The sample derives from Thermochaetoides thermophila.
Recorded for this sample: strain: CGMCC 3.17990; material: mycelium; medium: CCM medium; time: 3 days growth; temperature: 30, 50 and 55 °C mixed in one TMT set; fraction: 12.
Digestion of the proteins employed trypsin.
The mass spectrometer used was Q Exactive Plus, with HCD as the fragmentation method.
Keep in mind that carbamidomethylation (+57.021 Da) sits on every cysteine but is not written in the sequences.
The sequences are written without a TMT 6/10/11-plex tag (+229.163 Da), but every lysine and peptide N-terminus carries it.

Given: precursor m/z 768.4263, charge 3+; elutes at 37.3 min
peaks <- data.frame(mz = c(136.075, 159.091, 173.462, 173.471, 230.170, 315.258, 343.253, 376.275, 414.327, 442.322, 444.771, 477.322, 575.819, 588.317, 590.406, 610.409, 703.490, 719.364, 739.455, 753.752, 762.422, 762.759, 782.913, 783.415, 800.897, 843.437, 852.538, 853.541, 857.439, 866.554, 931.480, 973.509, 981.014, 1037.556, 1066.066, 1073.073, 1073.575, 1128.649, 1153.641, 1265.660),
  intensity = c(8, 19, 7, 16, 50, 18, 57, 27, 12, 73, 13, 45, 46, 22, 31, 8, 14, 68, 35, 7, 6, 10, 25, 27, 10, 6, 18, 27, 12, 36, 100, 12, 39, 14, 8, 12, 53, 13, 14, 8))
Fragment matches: Imm-Y 136.075, Imm-W 159.091, whole tag 230.170, a1 315.258, b1 343.253, y1 376.275, a2 414.327, b2 442.322, y2 477.322, y7^2 575.819, y3 590.406, b4 610.409, y4 703.490, b5 739.455, precursor-H2O^3 762.422, precursor-NH3^3 762.759, y10^2 782.913, y10^2 isotope 783.415, b6 852.538, y5 866.554, y13^2 931.480, y14^2 981.014, b8 1153.641, y8 1265.660
Putative peptide: LVPAELWDFDYLITK + a sodium ion in place of a proton (+21.982 Da) (site open)
Reliability: good
Species: Chaetomium thermophilum